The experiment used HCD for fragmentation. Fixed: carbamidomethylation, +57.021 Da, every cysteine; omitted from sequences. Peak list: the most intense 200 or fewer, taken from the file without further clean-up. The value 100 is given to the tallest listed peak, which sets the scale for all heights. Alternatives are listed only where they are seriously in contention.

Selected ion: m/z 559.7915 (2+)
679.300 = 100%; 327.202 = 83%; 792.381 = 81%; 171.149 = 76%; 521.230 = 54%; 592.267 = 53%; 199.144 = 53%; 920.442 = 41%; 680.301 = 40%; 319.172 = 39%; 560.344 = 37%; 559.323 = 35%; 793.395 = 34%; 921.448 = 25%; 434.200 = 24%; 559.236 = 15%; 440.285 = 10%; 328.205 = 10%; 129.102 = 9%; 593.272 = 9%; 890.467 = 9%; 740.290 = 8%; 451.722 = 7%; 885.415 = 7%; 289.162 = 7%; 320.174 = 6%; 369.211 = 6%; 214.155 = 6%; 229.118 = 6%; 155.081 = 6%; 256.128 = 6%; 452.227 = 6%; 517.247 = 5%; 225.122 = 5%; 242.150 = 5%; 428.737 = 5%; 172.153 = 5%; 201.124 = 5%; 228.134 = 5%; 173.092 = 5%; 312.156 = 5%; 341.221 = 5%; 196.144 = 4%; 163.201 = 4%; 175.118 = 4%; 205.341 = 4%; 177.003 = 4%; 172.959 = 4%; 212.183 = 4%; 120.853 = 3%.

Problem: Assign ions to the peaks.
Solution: 171.149 (a2+); 172.153 (a2+ isotope); 175.118 (y1+); 199.144 (b2+); 201.124 (internal LS); 214.155 (internal QL-CO); 228.134 (internal VQ); 242.150 (internal QL); 319.172 (y3+); 320.174 (y3+ isotope); 327.202 (b3+); 328.205 (b3+ isotope); 434.200 (y4+); 440.285 (b4+); 451.722 (y9-H2O++); 452.227 (y9-H2O++ isotope); 521.230 (y5+); 592.267 (y6+); 593.272 (y6+ isotope); 679.300 (y7+); 680.301 (y7+ isotope); 792.381 (y8+); 920.442 (y9+); 921.448 (y9+ isotope)

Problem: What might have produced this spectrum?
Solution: VVQLSASDSGR
How sure: very strong, 99%

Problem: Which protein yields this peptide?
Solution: Serine/threonine-protein phosphatase 2A regulatory subunit B'' subunit alpha (PPP2R3A, Q06190), residues 337 to 347.

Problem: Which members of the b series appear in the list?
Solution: b2, b3 and b4.

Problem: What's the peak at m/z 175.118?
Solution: m/z 175.118 is assigned as y1+, that is, the last residue (R), charge 1+.